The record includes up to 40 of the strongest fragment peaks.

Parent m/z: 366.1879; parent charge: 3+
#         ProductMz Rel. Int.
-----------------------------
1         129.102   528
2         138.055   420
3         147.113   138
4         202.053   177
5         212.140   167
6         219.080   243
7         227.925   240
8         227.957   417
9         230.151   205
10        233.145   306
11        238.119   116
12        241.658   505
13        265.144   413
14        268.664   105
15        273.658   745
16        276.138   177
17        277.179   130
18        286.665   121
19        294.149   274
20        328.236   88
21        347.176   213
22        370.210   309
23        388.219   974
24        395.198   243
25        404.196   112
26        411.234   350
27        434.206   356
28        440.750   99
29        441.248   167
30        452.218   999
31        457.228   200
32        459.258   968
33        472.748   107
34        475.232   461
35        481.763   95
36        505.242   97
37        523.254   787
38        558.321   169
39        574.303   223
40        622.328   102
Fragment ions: 147.113 (y1 +K), 294.149 (y2 +M[+15.9949]), 395.198 (y3 +T), 452.218 (y4 +G), 523.254 (y5 +A), 622.328 (y6 +V), 219.080 (b2 +AM[+15.9949]), 347.176 (b3 +K), 475.232 (b4 +Q), 238.119 (b4^2+), 574.303 (b5 +V), 129.102 (y1-18), 230.151 (y2-64), 276.138 (y2-18), 388.219 (y4-64), 434.206 (y4-18), 459.258 (y5-64), 505.242 (y5-18), 558.321 (y6-64), 411.234 (b4-64), 457.228 (b4-18), 404.196 (internal M[+15.9949]KQ)
Plausible peptides: {"AM[+15.9949]KQVAGTM[+15.9949]K": "very strong"}
Modified residues: oxidation on M2 and oxidation on M9
Monoisotopic mass: 1095.5417 Da
Share of listed intensity explained: 63%
Bonds covered: 8 of 9
Order not shown by the fragments: A1-M2

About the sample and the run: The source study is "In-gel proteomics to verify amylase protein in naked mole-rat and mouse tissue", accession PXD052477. Organisms in this study: Mus musculus and Heterocephalus glaber. Experimental condition: extract: in-gel tryptic digest. Digest: trypsin. How were the spectra acquired? On Orbitrap Exploris 480, using HCD.